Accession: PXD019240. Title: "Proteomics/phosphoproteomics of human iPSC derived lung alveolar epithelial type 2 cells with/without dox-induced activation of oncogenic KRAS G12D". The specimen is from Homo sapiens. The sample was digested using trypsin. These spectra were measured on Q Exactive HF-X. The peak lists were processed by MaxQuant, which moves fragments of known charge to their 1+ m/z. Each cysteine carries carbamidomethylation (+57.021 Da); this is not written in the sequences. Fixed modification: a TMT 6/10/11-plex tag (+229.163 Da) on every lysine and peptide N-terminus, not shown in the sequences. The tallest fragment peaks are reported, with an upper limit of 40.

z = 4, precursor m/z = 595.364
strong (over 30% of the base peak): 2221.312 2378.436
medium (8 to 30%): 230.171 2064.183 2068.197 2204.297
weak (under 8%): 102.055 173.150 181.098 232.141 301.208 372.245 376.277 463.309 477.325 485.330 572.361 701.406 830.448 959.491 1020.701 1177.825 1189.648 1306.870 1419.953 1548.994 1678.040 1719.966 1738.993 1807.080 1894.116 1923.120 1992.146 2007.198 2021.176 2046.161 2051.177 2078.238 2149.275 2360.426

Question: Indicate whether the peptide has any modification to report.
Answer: No, nothing to report.

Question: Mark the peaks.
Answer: 102.055 is imm E; 230.171 is tag ion; 301.208 is b1; 372.245 is b2; 376.277 is y1; 463.309 is y2; 485.330 is b3; 572.361 is b4; 701.406 is b5; 830.448 is b6; 959.491 is b7; 1177.825 is y4; 1306.870 is y5; 1419.953 is y6; 1548.994 is y7; 1678.040 is y8; 1807.080 is y9; 1894.116 is y10; 2007.198 is y11; 2078.238 is y12; 2378.436 is prec

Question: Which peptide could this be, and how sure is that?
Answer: AALSEEELEKKSK
Confidence in the match: near certain, 99%
Other candidates: none found

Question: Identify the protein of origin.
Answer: Eukaryotic translation initiation factor 4 gamma 1 (EIF4G1, Q04637), residues 1235 to 1247.

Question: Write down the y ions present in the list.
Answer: y1, y2, y4, y5, y6, y7, y8, y9, y10, y11 and y12.